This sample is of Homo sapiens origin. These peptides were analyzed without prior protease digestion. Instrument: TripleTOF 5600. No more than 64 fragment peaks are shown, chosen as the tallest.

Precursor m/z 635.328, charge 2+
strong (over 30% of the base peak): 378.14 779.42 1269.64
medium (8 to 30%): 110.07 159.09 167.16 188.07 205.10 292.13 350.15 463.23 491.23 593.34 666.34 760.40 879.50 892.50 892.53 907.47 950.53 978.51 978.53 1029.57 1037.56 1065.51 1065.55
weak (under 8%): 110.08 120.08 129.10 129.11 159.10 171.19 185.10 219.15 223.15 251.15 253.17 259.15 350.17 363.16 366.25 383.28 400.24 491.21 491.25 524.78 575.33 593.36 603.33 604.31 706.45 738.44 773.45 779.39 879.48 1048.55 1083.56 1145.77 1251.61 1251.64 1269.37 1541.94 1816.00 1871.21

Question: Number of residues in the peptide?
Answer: Number of residues: 10.

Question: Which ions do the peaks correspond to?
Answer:
* 205.10 = y1
* 292.13 = y2
* 363.16 = y3
* 666.34 = y5
* 779.42 = y6
* 892.50 = y7
* 1029.57 = y8
* 378.14 = b3
* 491.23 = b4
* 604.31 = b5
* 760.40 = b6
* 907.47 = b7
* 978.51 = b8
* 1065.55 = b9
* 350.15 = a3
* 463.23 = a4
* 950.53 = a8
* 1269.64 = prec
* 223.15 = int(HI-CO)
* 251.15 = int(HI)
* 110.07 = imm. H
* 120.08 = imm. F
* 159.09 = imm. W

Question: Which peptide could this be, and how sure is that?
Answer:
1. [Gln->pyro-Glu]-QEHILRFASW, 0.99

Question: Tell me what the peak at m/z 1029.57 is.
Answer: Peak at m/z 1029.57, assigned y8: the last 8 residues (HILRFASW), charge 1+.

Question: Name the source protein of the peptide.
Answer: Transcription intermediary factor 1-beta (TRIM28, Q13263), residues 342 to 351.

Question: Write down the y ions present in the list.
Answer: y1, y2, y3, y5, y6, y7 and y8.

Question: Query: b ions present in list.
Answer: b3, b4, b5, b6, b7, b8 and b9.